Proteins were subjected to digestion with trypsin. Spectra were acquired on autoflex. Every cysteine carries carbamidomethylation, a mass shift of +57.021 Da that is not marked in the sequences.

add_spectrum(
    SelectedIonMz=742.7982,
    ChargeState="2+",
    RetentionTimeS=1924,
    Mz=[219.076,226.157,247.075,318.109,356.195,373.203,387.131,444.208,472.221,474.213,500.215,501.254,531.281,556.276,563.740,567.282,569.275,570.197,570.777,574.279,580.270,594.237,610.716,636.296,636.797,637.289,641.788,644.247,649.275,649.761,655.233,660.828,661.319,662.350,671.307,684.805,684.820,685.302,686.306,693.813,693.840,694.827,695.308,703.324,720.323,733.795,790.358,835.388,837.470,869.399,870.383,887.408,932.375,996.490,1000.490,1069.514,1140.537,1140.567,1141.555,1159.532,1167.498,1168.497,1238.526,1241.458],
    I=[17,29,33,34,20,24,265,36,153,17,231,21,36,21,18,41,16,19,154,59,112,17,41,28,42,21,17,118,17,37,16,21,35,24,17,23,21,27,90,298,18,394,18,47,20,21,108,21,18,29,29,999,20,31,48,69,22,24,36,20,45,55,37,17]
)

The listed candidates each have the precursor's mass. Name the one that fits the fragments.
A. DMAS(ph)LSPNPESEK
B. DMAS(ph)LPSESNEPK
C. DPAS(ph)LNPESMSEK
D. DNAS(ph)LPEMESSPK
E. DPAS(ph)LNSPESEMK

Candidate B, DMAS(ph)LPSESNEPK. Number of matched b and y ions: 9 for A, 13 for B, 1 for C, 2 for D and 2 for E.

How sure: 99%
Annotation: 219.076 is a2; 247.075 is b2; 318.109 is b3; 373.203 is y3; 387.131 is b4-H3PO4; 444.208 is y8^2; 500.215 is b5-H3PO4; 556.276 is y5-H2O; 570.777 is y11-H3PO4^2; 574.279 is y5; 636.296 is y12-H3PO4^2; 636.797 is y12-H3PO4^2 isotope; 644.247 is int. PSESNE; 685.302 is y12^2; 686.306 is y6-NH3; 693.813 is parent-H3PO4^2; 703.324 is y6; 733.795 is parent-H2O^2; 790.358 is y7; 869.399 is y8-H2O; 870.383 is y8-NH3; 887.408 is y8; 1000.490 is y9; 1069.514 is y10-H3PO4; 1140.567 is y11-H3PO4; 1167.498 is y10; 1168.497 is y10 isotope; 1238.526 is y11; 1241.458 is b11